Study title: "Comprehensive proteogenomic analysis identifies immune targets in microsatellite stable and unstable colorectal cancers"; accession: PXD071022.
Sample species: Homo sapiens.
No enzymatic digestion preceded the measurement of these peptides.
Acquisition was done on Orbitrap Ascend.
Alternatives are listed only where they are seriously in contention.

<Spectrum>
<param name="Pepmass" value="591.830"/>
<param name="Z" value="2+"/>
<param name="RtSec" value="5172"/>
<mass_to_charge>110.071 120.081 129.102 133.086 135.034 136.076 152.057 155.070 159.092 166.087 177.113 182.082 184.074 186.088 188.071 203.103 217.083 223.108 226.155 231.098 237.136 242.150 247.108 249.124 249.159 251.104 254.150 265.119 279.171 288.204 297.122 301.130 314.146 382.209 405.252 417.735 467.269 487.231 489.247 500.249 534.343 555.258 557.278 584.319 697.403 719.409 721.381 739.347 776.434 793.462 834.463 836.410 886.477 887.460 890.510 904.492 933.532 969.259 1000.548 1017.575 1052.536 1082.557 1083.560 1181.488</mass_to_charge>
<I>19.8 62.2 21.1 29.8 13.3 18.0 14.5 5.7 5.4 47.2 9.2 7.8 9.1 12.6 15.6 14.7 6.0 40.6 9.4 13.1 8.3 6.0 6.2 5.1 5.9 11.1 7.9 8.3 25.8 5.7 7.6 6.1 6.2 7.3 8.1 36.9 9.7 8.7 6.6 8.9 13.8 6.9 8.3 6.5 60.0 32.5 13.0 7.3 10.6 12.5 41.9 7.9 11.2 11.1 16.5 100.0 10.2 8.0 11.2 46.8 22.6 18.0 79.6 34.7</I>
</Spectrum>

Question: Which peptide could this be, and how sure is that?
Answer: KYLSVQGQLF
Reliability: confident

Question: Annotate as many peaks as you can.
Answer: 166.087 [y1], 279.171 [y2], 405.252 [b3], 719.409 [b6], 776.434 [b7], 904.492 [b8], 1017.575 [b9], 886.477 [b8-H2O], 887.460 [b8-NH3], 1000.548 [b9-NH3], 314.146 [int QGQ], 120.081 [immonium F], 136.076 [immonium Y]
Looks chimeric with: SYVHYVFRL (2+, m/z 592.32): 251.104 [b2], 288.204 [y2], 487.231 [b4], 534.343 [y4], 697.403 [y5], 834.463 [y6], 933.532 [y7], 1052.536 [b8]